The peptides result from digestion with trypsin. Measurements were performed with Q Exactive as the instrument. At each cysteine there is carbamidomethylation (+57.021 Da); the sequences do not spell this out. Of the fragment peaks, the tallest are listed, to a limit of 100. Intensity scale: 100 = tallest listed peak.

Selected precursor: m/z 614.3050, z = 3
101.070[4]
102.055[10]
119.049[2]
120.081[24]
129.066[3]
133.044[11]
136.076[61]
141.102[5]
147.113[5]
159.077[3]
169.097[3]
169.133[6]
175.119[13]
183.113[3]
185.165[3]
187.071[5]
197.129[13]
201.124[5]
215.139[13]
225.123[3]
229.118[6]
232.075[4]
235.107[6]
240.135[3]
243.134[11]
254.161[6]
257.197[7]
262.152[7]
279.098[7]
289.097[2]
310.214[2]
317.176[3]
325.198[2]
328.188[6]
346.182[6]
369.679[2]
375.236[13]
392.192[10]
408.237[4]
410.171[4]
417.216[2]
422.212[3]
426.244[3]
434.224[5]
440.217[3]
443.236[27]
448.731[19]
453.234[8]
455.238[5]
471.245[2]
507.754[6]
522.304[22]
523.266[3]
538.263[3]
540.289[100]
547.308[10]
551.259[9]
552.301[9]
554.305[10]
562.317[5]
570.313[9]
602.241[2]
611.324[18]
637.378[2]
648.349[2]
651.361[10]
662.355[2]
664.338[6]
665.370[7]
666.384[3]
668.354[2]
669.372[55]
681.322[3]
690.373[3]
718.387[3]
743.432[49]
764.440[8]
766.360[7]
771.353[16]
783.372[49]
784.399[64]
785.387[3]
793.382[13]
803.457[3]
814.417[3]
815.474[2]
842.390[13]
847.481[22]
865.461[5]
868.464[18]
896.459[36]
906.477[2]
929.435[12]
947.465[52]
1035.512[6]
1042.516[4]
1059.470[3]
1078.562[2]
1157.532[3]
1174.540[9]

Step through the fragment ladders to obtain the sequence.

The neutral mass is 1839.893 Da for the 3+ precursor at m/z 614.3050.

y ladder, read from the C-terminal end, beginning with water plus a proton (19.018):
y1 175.119: +156.101 = R
y(n) 346.182: +171.063 = a mass that would fit G + N
y(n) 443.236: +97.054 = P
y(n) 540.289: +97.053 = P
y(n) 611.324: +71.035 = A
y(n) 771.353: +160.029 = C(+57.02)
y(n) 842.390: +71.037 = A
End of the y ladder to MH+: 998.51 = a gap that this step does not resolve

b series (read from the N-terminus; start 1.007, a proton):
b2 243.134: +242.127 = a mass that would fit E + L/I, or K + N
b4 471.245: +228.111 = a mass that would fit D + L/I, or E + V, or M + P
b5 570.313: +99.068 = V
b6 669.372: +99.059 = V

Between the cleavages of b 669.372 and y 842.390, by the precursor mass: 330.15 = a gap that this step does not resolve

The steps fix {242.127}{228.111}VV{330.15}ACAPP{171.063}R, where a mass stands for residues that they leave open.

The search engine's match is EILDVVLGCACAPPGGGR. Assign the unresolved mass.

EI accounts for the 242.127 gap (calc. 242.127).
LD accounts for the 228.111 gap (calc. 228.111).
LGC[+57.0215] accounts for the 330.15 gap (calc. 330.136).
GGG accounts for the 171.063 gap (calc. 171.064).
Whole peptide: calculated 1839.897 Da, measured 1839.893.

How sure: 99%
Assigned peaks:
102.055,a1
133.044,immonium C(cam)
175.119,y1
215.139,a2
225.123,b2-H2O
243.134,b2
289.097,internal-GCA
328.188,internal-LDV
346.182,y4
443.236,y5
453.234,b4-H2O
471.245,b4
523.266,y6-NH3
540.289,y6
552.301,b5-H2O
570.313,b5
611.324,y7
669.372,b6
771.353,y8
842.390,y9
Apparently also in the isolation window: RPATQDNLYDFFISR/3 at m/z 614.97, with b2 254.161, y2 262.152, b3 325.198, y3 375.236, b4 426.244, y4 522.304, b5 554.305, b7 783.372, y6 784.399, b8 896.459, y7 947.465, b10 1174.540